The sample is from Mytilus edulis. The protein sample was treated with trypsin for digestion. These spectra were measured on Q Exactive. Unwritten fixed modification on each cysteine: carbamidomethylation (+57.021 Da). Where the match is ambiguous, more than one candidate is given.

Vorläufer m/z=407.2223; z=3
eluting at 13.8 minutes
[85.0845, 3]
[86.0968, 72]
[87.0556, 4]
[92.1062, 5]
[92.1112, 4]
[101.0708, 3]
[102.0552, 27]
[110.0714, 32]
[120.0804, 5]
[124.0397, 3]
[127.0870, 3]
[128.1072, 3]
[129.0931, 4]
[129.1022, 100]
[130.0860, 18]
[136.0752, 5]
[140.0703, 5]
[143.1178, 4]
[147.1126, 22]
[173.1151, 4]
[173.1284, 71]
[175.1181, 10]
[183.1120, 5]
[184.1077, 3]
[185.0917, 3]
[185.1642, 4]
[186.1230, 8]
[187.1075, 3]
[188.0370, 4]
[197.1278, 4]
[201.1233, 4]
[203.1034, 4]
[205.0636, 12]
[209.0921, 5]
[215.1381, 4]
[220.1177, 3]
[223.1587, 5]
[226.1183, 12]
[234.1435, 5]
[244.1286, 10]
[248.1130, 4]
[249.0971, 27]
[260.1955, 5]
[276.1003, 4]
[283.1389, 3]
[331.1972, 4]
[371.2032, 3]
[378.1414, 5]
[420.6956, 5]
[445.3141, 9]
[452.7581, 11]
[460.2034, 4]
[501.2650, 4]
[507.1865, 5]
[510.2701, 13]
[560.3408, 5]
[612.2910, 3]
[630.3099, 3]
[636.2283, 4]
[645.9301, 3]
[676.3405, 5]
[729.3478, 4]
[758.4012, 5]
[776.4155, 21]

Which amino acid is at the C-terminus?
Lysine (K)

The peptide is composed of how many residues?
Residue count: 11.

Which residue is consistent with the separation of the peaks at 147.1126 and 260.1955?
The step is 113.0829; leucine or isoleucine (L/I) has residue mass 113.0841 and matches it.

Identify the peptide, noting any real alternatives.
SLDKTDDGKLK
Estimated confidence: near certain
Could also be: none close

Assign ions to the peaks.
129.1022 = y1-H2O+, 86.0968 = imm. L/I, 173.1284 = a2+, 147.1126 = y1+, 776.4155 = y7+, 130.0860 = y1-NH3+, 510.2701 = y9++, 452.7581 = y8++, 244.1286 = int. DK, 445.3141 = y4+, 186.1230 = int. GK, 260.1955 = y2+, 223.1587 = y4++, 560.3408 = y5+, 758.4012 = y7-H2O+, 183.1120 = b2-H2O+, 501.2650 = y9-H2O++, 460.2034 = int. DKTD, 201.1233 = b2+

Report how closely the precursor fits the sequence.
Calculation gives m/z 407.2225, hence an error of -0.4 ppm.